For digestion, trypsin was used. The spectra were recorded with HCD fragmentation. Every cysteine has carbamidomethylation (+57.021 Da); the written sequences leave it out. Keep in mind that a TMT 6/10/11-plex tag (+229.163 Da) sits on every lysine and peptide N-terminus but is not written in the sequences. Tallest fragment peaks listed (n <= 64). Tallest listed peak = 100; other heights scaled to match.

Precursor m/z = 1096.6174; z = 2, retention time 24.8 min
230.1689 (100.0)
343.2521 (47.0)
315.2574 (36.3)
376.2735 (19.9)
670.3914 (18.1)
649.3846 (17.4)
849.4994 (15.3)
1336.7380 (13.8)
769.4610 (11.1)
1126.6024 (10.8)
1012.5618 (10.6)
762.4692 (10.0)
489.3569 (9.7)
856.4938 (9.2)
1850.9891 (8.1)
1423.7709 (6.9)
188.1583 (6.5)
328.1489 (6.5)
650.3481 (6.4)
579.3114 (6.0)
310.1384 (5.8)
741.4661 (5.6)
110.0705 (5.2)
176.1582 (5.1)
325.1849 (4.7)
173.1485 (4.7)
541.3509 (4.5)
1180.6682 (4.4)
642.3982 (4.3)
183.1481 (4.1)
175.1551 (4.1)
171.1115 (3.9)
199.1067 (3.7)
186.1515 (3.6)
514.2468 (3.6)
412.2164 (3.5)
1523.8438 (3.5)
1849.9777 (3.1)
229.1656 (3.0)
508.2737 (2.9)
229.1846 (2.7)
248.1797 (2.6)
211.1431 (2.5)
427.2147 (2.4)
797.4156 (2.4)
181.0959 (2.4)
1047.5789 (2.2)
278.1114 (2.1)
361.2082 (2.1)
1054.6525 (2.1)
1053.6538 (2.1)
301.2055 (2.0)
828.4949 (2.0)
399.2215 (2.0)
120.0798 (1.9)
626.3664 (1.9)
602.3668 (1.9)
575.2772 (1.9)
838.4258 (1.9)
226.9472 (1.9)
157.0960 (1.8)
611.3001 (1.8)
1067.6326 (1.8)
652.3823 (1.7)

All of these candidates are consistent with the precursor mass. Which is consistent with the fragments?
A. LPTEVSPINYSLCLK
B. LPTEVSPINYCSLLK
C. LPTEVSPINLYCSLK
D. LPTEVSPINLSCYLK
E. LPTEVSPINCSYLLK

Candidate A.

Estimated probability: 99%
Annotated peaks: intact tag at 230.17; b1 at 343.25; a1 at 315.26; y1 at 376.27; b4 at 670.39; y3 at 649.38; y5 at 849.50; y9 at 1336.74; b5 at 769.46; y7 at 1126.60; y6 at 1012.56; y4 at 762.47; y2 at 489.36; b6 at 856.49; y10 at 1423.77; int(PTE) at 328.15; int(PTE-H2O) at 310.14; a5 at 741.47; int(PIN) at 325.18; b3 at 541.35; b9 at 1180.67; a4 at 642.40; int(PI-CO) at 183.15; int(PT-CO) at 171.11; int(PT) at 199.11; int(PTEVS) at 514.25; int(SPIN) at 412.22; y14 at 1849.98; int(PI) at 211.14; int(PTEV) at 427.21; int(PT-H2O) at 181.10; int(NY) at 278.11; a6 at 828.49; int(PINYS) at 575.28; int(PTEVSP) at 611.30; b4-H2O at 652.38